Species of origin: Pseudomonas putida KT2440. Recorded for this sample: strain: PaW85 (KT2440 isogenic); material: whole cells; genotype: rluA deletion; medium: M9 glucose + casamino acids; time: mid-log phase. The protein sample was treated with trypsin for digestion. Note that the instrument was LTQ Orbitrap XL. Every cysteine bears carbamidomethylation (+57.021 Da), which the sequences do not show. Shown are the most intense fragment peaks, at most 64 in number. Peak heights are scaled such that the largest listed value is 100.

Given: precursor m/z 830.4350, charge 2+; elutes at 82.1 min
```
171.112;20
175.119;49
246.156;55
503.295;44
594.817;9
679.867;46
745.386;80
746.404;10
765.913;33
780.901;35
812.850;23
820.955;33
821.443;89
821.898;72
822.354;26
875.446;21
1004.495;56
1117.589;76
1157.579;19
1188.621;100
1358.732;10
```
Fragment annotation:
m/z 171.112: b2
m/z 175.119: y1
m/z 246.156: y2
m/z 503.295: y4
m/z 594.817: y10 2+
m/z 679.867: y12 2+
m/z 745.386: y13 2+
m/z 746.404: y6
m/z 780.901: y14 2+
m/z 821.443: p-H2O 2+
m/z 875.446: y7
m/z 1004.495: y8
m/z 1117.589: y9
m/z 1157.579: b11
m/z 1188.621: y10
m/z 1358.732: y12
Putative peptide: VAMGLALEEKDKEAR
Est. probability: 90%
Other contenders: nothing close
Chemical formula: C70H122N20O24S; Calculated monoisotopic mass: 1658.8662 Da; Error: -6.4 ppm; Source protein: Ribonucleoside-diphosphate reductase (nrdA, Q88NM8); Location: 326-340; Stretches of unproven order: G4-L5, K10-D11, K12-E13